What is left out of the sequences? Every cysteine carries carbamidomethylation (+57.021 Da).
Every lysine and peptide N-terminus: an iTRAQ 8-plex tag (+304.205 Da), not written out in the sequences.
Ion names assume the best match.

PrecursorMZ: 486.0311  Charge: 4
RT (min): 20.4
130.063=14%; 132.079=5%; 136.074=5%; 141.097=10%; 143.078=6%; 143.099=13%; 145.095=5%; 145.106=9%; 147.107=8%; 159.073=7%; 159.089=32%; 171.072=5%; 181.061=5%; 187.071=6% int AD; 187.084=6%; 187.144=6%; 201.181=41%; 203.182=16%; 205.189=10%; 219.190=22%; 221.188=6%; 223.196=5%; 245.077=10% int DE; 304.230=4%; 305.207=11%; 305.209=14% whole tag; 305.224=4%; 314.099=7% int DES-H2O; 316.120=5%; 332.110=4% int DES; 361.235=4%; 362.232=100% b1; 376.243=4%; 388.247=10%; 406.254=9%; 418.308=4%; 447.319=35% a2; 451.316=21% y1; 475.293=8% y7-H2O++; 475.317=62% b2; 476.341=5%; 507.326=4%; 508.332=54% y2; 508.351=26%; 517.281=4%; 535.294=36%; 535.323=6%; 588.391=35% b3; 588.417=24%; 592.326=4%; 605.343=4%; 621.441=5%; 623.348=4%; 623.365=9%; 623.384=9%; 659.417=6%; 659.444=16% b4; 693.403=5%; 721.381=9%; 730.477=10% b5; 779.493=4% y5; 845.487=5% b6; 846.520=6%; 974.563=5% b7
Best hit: GILAADESTGTIGK
Confidence: 99%
Modifications: only the fixed ones
Calculated monoisotopic mass: 1940.1040 Da
Matched intensity: 47%
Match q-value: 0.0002

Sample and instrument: The biological source of the sample is Arachis hypogaea. Sample details: run type: fraction series; material: shell; extract: high-pH reversed-phase peptide fraction; itraq channels: mixed treatment conditions. The proteins were cleaved with trypsin. The instrument in this experiment was TripleTOF 5600.